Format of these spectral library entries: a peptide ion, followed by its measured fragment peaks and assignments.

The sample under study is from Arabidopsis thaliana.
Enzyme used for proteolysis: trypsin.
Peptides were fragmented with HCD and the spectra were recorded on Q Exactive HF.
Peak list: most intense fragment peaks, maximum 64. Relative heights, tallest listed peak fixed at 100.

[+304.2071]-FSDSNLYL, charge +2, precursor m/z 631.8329
mass 101.071 y 6; mass 102.055 y 12; mass 119.049 y 7; mass 120.081 y 11 ion immonium F; mass 136.076 y 100 ion immonium Y;
mass 141.102 y 4; mass 169.097 y 7; mass 175.119 y 5; mass 183.113 y 3; mass 185.056 y 3;
mass 201.123 y 8; mass 202.082 y 4; mass 215.139 y 3; mass 228.134 y 3; mass 229.118 y 7;
mass 230.077 y 4; mass 230.170 y 14; mass 232.177 y 3; mass 249.160 y 4; mass 259.092 y 19;
mass 266.149 y 5; mass 295.164 y 11 ion y2; mass 298.139 y 8; mass 305.214 y 19 ion intact tag; mass 344.181 y 5;
mass 367.197 y 3; mass 372.176 y 22; mass 376.287 y 9; mass 388.287 y 6; mass 395.192 y 9;
mass 403.277 y 3; mass 404.282 y 38; mass 418.298 y 5; mass 424.287 y 4 ion a1; mass 443.213 y 20;
mass 451.319 y 35; mass 452.283 y 18 ion b1; mass 514.250 y 7; mass 517.366 y 23; mass 521.303 y 3 ion b2-H2O;
mass 522.355 y 3; mass 532.341 y 3; mass 539.315 y 7 ion b2; mass 544.319 y 7; mass 562.352 y 3;
mass 565.362 y 12; mass 580.362 y 11; mass 645.424 y 11; mass 654.341 y 24 ion b3; mass 678.445 y 6;
mass 693.445 y 6; mass 723.360 y 9 ion b4-H2O; mass 741.372 y 17 ion b4; mass 749.481 y 4; mass 810.394 y 3;
mass 822.484 y 3; mass 827.420 y 13 ion a5; mass 837.403 y 6 ion b5-H2O; mass 855.415 y 52 ion b5; mass 874.493 y 11;
mass 940.503 y 5 ion a6; mass 968.498 y 5 ion b6; mass 990.580 y 3; mass 1102.604 y 6
P(correct): 0.99